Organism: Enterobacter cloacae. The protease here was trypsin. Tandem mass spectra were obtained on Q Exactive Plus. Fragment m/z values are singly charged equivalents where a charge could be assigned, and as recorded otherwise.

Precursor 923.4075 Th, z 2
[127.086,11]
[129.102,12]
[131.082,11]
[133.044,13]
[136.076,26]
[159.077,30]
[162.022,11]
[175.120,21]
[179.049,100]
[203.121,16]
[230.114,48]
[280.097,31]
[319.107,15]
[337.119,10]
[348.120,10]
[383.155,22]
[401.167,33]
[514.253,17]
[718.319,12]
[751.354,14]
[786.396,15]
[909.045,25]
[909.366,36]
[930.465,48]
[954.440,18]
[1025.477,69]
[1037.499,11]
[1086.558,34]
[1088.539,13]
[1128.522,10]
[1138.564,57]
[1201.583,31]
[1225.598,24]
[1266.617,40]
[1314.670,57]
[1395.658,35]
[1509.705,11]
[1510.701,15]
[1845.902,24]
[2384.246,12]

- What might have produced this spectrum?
  SAAMEEVVHALQENGTC[+57.0215]
Posterior probability: 99%

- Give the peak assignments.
  179.05 [y1] | 1025.48 [b10] | 1138.56 [b11] | 230.11 [b3] | 1266.62 [b12] | 1395.66 [b13] | 280.10 [y2] | 159.08 [b2] | 954.44 [b9] | 1510.70 [b14 iso1] | 319.11 [y3-H2O] | 133.04 [imm C(cam)] | 718.32 [b7] | 1509.71 [b14] | 131.08 [a2] | 1128.52 [y10] | 337.12 [y3]